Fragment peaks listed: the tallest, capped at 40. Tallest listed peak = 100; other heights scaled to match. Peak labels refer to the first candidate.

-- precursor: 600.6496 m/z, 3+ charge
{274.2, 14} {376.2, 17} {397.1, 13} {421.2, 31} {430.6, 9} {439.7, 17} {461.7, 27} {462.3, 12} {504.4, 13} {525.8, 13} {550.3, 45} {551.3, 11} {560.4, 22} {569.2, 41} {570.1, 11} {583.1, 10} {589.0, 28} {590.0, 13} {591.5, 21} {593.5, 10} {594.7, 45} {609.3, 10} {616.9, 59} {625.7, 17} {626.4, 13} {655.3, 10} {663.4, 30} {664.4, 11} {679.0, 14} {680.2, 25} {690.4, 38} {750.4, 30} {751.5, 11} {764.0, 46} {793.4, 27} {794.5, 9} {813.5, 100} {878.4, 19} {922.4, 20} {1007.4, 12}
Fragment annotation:
ion	m/z
y(2)	274.2
y(3)	421.2
y(4)	550.3
y(5)	663.4
y(6)	750.4
y(7)	878.4
y(7)++	439.7
y(8)	1007.4
y(8)++	504.4
b(3)	609.3
b(4)	680.2
b(5)	793.4
b(6)	922.4
b(6)++	461.7
b(7)++	525.8
b(8)++	569.2
b(9)++	625.7
b(10)++	690.4
b(11)++	764.0
b(12)++	813.5
b(8)-H2O++	560.4
b(9)-H2O++	616.9
prec-H2O+++	594.7
y(4) M+1	551.3
y(5) M+1	664.4
y(6) M+1	751.5
b(5) M+1	794.5
ID: [TMT6plex]-DTYALEQSLEFVR
Certainty: 0.99
Modifications: a TMT 6/10/11-plex tag on the N-terminus
Chemical formula: C78[13C]4H127N18[15N]O26
Mass error: -1.9 ppm
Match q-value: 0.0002
Protein: Metabotropic glutamate receptor 3 (GRM3, Q14832)
Residues: 102-114
Neutral mass: 1798.927 Da
Stretches of unproven order: D1-Y3

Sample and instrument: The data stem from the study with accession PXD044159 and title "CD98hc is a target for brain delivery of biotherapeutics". The sample was prepared from Homo sapiens. Enzymatic digestion was performed using trypsin. Instrument: Orbitrap Fusion (fragmentation by CID). The fragment scans are low resolution (about ±0.5 m/z).